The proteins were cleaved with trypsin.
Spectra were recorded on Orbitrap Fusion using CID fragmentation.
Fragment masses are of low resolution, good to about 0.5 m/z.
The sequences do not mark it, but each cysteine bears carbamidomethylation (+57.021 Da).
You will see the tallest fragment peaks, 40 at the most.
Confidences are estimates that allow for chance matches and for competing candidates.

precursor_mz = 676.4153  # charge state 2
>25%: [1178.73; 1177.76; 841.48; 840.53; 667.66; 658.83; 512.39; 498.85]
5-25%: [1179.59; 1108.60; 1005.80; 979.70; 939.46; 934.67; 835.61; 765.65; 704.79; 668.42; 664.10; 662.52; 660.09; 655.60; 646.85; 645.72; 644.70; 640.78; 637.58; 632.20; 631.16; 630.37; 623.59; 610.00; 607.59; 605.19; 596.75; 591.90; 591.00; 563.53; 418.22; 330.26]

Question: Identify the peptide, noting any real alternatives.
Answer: LIERPILVAGDR
Confidence in the match: 0.99
Runners-up: -

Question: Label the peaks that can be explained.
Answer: 840.53: y8+ | 1177.76: b11+ | 498.85: y9++ | 667.66: precursor-H2O++ | 841.48: y8+ M+1 | 1178.73: b11+ M+1 | 512.39: b4+ | 934.67: b8+ | 1005.80: b9+ | 835.61: b7+ | 1108.60: y10-NH3+ | 630.37: y6+ | 418.22: y4+ | 979.70: y9-NH3+ | 563.53: y10++ | 330.26: y3-NH3+

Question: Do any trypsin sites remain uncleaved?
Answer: Zero.

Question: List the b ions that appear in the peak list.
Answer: b4, b7, b8, b9 and b11.